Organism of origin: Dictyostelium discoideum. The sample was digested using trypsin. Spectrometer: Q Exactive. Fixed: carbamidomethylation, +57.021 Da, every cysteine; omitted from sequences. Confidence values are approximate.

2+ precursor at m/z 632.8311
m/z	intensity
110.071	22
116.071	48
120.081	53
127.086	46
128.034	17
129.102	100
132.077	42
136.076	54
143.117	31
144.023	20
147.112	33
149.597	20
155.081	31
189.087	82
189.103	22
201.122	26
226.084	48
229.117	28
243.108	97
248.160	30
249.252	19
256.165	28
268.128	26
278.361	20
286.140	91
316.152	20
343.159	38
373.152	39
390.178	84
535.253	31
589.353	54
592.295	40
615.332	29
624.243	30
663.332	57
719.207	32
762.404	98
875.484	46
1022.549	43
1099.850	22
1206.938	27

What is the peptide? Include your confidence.
NQFIVAGSDSVK (0.99)

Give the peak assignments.
ion	m/z
y1	147.112
y6	592.295
y7	663.332
y8	762.404
y9	875.484
y10	1022.549
b2	243.108
b3	390.178
y1-H2O	129.102
b2-NH3	226.084
b3-NH3	373.152
F immonium	120.081